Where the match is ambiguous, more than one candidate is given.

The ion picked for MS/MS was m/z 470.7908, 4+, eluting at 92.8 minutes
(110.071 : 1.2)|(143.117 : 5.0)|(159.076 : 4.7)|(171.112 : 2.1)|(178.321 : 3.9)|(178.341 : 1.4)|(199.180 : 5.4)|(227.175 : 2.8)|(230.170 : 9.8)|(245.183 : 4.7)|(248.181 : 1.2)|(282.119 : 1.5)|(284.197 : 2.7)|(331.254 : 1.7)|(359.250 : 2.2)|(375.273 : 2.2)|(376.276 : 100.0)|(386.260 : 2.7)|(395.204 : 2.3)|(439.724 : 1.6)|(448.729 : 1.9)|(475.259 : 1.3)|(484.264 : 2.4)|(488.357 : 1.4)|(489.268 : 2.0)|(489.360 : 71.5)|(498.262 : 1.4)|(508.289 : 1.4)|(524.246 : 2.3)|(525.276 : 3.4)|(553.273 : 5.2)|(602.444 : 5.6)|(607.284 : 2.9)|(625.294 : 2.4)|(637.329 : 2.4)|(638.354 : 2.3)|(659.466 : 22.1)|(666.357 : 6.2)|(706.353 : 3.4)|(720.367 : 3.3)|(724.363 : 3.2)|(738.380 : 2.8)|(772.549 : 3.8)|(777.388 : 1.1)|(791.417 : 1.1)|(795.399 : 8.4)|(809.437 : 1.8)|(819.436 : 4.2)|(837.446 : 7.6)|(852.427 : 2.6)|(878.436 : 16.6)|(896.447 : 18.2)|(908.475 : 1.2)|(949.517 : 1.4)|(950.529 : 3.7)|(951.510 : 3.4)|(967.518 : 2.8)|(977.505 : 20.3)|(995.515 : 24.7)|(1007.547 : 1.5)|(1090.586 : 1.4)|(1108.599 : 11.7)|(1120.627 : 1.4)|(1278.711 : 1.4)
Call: SALSGHLETVILGLLK(tmt)
Conf.: 0.99
PTMs: a TMT 6/10/11-plex tag on K16; Calculated mass: 1879.1345 Da; Share of listed intensity explained: 83%; Bonds covered: 11 of 15; Residues the ladder does not order: S1-A2, L3-H6
Peak annotations: 376.276 [y1] | 489.360 [y2] | 995.515 [b10] | 659.466 [y4] | 977.505 [b10-H2O] | 896.447 [b9] | 878.436 [b9-H2O] | 1108.599 [b11] | 230.170 [cleaved tag] | 795.399 [b8] | 666.357 [b7] | 602.444 [y3] | 199.180 [int. IL-CO] | 553.273 [b6] | 143.117 [int. LG-CO] | 245.183 [y2++] | 159.076 [b2] | 772.549 [y5] | 525.276 [a6] | 967.518 [a10] | 227.175 [int. IL] | 284.197 [int. ILG] | 395.204 [int. LSGH] | 359.250 [y1-NH3] | 171.112 [int. LG] | 448.729 [b9++] | 439.724 [b9-H2O++] | 282.119 [int. SGH] | 498.262 [b10++] | 1090.586 [b11-H2O] | 1278.711 [b13] | 110.071 [Imm-H] | 777.388 [b8-H2O]

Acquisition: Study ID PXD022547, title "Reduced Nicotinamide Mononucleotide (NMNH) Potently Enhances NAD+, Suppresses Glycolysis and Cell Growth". The sample originates from Homo sapiens. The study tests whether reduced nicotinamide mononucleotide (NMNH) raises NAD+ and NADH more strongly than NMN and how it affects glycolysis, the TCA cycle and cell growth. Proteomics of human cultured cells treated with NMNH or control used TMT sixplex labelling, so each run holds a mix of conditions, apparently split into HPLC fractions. Recorded for this sample: material: cultured cells. Proteolysis was carried out with trypsin. Which instrument and fragmentation? Orbitrap Fusion Lumos and HCD.